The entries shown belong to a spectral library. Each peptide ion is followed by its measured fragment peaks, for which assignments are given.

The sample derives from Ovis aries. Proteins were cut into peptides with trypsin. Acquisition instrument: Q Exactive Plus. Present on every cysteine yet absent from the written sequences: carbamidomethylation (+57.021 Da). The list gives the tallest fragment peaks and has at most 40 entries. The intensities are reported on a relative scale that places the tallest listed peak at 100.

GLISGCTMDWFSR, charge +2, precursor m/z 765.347
(110.07;37)
(120.08;49) <imm. F>
(129.10;23)
(130.07;11)
(133.04;12) <imm. C(cam)>
(136.08;19)
(143.12;32) <a2>
(147.11;12)
(159.09;24) <imm. W>
(169.13;14)
(171.11;23) <b2>
(171.15;71)
(173.13;17) <IS-CO internal>
(175.12;53) <y1>
(185.16;12)
(199.14;68)
(201.12;29) <IS internal>
(245.13;12) <y2-NH3>
(262.15;12) <y2>
(288.20;18)
(401.29;16)
(408.22;12)
(409.22;14) <y3>
(530.33;18)
(595.30;56) <y4>
(659.37;37)
(710.33;22) <y5>
(758.44;16)
(841.36;14) <y6>
(872.48;31)
(942.41;30) <y7>
(983.51;18)
(1000.54;36)
(1102.45;18) <y8>
(1129.59;28)
(1159.46;42) <y9>
(1199.58;12)
(1216.62;100)
(1246.50;83) <y10>
(1329.70;53)
Posterior probability: 99%

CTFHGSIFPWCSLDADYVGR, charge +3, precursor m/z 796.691
(175.12;20) <y1>
(215.11;5) <y2-NH3>
(232.14;7) <y2>
(256.14;6) <PW-CO internal>
(272.18;6)
(284.14;9) <PW internal>
(302.10;22) <DAD internal>
(314.18;8) <y3-NH3>
(331.21;7) <y3>
(437.17;11)
(465.16;21) <DADY internal>
(494.27;100) <y4>
(537.31;7)
(546.21;4) <b4>
(564.23;6)
(592.27;5) <y5-NH3>
(609.30;10) <y5>
(680.34;70) <y6>
(690.27;7) <b6>
(707.42;4)
(775.35;4) <a7>
(777.35;6) <y7-H2O>
(778.34;15) <y7-NH3>
(785.34;7) <b7-H2O>
(803.35;12) <b7>
(885.45;4)
(898.39;4)
(908.45;7) <y8>
(922.42;5) <a8>
(937.49;4)
(950.42;22) <b8>
(995.48;21) <y9>
(1056.51;4)
(1138.49;5) <y10-NH3>
(1155.51;21) <y10>
(1272.59;4)
(1383.61;6)
(1438.65;4) <y12>
(1582.71;6)
(1583.70;6)
Posterior probability: 99%